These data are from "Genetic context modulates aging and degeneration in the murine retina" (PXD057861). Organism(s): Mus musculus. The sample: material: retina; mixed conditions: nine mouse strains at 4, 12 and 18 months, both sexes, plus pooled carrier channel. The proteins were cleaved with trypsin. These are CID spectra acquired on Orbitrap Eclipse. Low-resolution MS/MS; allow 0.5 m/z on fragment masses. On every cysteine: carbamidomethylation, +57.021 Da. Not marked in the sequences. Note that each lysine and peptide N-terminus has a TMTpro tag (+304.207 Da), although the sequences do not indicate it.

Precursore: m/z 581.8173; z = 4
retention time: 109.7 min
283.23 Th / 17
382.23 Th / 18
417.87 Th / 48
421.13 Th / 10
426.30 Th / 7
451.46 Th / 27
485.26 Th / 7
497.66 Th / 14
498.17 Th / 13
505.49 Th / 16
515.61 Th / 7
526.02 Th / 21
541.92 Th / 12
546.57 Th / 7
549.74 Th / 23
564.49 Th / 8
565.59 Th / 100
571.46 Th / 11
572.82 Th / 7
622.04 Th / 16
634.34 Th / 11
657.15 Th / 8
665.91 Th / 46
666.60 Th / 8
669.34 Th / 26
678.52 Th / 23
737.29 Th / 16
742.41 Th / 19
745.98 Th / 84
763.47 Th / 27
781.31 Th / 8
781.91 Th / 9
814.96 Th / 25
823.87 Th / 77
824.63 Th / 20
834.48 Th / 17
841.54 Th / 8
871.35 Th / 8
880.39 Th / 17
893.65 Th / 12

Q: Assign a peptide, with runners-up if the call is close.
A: SIEEACFTLQYLNK
Posterior probability: 99%

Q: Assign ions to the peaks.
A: y1 (451.46); y2 (565.59); y2++ (283.23); y3 (678.52); y4 (841.54); y5++ (485.26); y6++ (541.92); y8++ (665.91); y9++ (745.98); y10++ (781.91); b2 (505.49); b3 (634.34); b4 (763.47); b5 (834.48); b5++ (417.87); b7++ (571.46); b8++ (622.04); b10++ (742.41); b11++ (823.87); y8-H2O++ (657.15); b11-H2O++ (814.96)

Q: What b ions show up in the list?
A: b2, b3, b4, b5, b7, b8, b10 and b11.

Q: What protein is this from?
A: Microtubule-associated protein 1B (Map1b, P14873), residues 377 to 390.

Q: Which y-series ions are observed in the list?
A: y1, y2, y3, y4, y5, y6, y8, y9 and y10.

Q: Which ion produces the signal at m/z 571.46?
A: The peak at m/z 571.46 is b7++: the first 7 residues (SIEEACF), charge 2+.